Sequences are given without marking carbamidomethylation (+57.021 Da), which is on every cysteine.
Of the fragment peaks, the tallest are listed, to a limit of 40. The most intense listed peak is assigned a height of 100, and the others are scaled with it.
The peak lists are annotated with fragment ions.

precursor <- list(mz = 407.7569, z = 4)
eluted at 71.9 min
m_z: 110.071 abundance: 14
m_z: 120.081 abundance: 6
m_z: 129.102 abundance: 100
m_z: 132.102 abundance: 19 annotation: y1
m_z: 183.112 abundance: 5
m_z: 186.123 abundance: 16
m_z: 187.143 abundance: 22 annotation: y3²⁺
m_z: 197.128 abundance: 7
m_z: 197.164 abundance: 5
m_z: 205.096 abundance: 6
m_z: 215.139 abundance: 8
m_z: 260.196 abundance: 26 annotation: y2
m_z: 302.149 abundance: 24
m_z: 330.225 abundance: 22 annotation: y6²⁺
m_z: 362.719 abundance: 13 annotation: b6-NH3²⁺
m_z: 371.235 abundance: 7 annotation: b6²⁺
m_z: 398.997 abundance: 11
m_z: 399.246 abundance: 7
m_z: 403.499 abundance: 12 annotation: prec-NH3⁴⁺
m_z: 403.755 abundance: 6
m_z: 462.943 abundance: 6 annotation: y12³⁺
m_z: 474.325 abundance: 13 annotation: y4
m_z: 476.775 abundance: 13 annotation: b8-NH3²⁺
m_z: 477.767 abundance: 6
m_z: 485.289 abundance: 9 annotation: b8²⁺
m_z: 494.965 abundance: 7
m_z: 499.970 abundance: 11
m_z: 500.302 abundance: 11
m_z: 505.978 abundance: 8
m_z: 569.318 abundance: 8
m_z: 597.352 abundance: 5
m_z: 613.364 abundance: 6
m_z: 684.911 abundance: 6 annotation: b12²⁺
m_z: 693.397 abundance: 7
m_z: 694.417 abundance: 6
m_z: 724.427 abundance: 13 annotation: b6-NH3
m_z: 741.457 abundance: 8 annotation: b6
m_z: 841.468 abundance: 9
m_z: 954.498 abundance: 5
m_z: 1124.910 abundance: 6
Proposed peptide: KIRTIELDGKTIKL
Conf.: 0.99
Also possible: nothing close
Mods: none
Calculated monoisotopic mass: 1627.0032 Da
Precursor error: -2.9 ppm
Explained intensity: 38%
Measured neutral mass: 1626.998 Da
Residues the ladder does not order: K1-I2, R3-E6, L7-D8, G9-K10

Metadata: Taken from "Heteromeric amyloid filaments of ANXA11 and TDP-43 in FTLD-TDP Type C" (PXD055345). The specimen is from Homo sapiens. Sample details: material: prefrontal cortex, sarkosyl-insoluble filament extract; clinical group: FTLD-TDP type C; extract: sarkosyl-insoluble, chymotrypsin digest; fraction: 5. The digest was prepared with chymotrypsin. Instrument = Q Exactive Plus; fragmentation = HCD.